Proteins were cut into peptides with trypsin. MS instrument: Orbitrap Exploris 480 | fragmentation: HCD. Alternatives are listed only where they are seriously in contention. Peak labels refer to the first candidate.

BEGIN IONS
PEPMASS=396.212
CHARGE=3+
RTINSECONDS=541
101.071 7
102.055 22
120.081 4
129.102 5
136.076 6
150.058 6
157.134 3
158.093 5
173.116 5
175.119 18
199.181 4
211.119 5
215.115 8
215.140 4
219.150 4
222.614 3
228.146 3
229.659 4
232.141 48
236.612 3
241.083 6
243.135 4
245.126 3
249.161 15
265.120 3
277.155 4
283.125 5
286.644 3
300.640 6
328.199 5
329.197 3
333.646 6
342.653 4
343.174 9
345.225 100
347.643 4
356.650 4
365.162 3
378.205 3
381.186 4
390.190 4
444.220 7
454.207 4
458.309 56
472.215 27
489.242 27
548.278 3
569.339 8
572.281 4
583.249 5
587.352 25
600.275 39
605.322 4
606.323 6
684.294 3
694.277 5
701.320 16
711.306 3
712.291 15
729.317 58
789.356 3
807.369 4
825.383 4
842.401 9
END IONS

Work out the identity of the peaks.
175.119 (y1), 232.141 (y2), 345.225 (y3), 173.116 (y3 2+), 458.309 (y4), 229.659 (y4 2+), 587.352 (y5), 228.146 (b2), 343.174 (b3), 472.215 (b4), 236.612 (b4 2+), 600.275 (b5), 300.640 (b5 2+), 729.317 (b6), 365.162 (b6 2+), 842.401 (b7), 158.093 (y1-NH3), 215.115 (y2-NH3), 328.199 (y3-NH3), 569.339 (y5-H2O), 211.119 (b2-NH3), 454.207 (b4-H2O), 583.249 (b5-NH3), 711.306 (b6-H2O), 712.291 (b6-NH3), 356.650 (b6-NH3 2+), 444.220 (a4), 572.281 (a5), 701.320 (a6), 215.140 (EL-CO internal), 243.135 (EL internal), 101.071 (Q immonium), 102.055 (E immonium)

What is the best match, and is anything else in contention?
ARDEQELIGR
How sure: firm

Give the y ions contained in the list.
y1, y2, y3, y4 and y5.

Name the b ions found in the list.
b2, b3, b4, b5, b6 and b7.